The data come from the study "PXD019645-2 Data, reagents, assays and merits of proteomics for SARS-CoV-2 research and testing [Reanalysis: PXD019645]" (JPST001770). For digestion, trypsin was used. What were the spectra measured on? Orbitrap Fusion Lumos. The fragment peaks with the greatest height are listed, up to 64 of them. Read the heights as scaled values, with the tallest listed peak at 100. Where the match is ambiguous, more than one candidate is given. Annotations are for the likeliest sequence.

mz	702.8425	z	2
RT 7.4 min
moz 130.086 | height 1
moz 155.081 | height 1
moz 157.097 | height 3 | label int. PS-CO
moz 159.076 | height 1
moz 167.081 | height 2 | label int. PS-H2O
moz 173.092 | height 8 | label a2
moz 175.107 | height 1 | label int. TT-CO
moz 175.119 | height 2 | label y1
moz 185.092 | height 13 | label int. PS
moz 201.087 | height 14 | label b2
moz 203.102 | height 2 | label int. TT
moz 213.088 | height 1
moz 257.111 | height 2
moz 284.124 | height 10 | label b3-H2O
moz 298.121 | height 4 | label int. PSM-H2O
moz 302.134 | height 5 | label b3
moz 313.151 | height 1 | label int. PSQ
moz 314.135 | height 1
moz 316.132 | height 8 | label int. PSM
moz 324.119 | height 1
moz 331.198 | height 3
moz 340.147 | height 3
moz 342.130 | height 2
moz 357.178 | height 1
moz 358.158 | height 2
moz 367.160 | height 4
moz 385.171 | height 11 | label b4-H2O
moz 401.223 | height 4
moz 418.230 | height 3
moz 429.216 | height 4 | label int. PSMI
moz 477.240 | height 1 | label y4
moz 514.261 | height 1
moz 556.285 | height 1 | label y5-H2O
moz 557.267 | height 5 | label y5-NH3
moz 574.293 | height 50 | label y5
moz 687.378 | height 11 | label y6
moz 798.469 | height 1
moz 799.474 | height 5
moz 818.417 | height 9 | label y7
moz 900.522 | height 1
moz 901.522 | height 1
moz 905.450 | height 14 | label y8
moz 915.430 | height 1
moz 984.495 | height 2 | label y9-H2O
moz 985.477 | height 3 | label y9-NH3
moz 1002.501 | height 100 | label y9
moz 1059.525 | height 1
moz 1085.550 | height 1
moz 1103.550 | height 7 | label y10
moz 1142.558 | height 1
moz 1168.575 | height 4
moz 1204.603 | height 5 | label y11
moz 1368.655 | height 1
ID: AETTPSMIPSQSR
Confidence: 0.99
Modified residues: none; Elemental formula: C57H97N17O22S; Precursor error: -0.7 ppm; Explained intensity: 85%; Backbone bonds with an ion: 9 of 12; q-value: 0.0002; Measured neutral mass: 1403.670 Da